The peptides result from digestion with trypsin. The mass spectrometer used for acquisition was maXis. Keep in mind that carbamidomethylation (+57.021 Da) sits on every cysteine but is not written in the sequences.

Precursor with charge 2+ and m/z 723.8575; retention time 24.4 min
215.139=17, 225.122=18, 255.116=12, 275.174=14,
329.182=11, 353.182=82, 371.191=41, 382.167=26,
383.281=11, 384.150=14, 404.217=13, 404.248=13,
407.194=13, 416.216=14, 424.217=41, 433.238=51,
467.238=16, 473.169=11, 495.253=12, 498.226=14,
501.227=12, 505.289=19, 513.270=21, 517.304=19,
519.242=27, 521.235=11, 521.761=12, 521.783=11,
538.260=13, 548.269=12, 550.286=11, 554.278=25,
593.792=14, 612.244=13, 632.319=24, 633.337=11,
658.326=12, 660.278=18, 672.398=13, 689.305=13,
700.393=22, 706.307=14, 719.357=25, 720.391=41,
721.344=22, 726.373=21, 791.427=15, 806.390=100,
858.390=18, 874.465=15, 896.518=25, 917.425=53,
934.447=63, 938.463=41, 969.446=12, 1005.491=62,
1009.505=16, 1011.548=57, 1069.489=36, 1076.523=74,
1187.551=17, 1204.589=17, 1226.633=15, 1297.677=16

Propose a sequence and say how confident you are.
ELQAAQSSIDEQK [0.99]

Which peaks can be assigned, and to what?
275.174 y2 +QK | 404.217 y3 +E | 519.242 y4 +D | 632.319 y5 +I | 719.357 y6 +S | 806.390 y7 +S | 934.447 y8 +Q | 1005.491 y9 +A | 1076.523 y10 +A | 1204.589 y11 +Q | 371.191 b3 +ELQ | 513.270 b5 +AA | 501.227 y4-H2O | 917.425 y8-NH3 | 1187.551 y11-NH3 | 593.792 y11-H2O 2+ | 225.122 b2-H2O | 353.182 b3-H2O | 424.217 b4-H2O | 495.253 b5-H2O | 215.139 a2 | 416.216 internal QSSI
Another precursor seems to contribute: RLLETSPVDSQAK (2+, m/z 722.39): 433.238 y4 | 548.269 y5 | 896.518 b8 | 1011.548 b9 | 1226.633 b11 | 1297.677 b12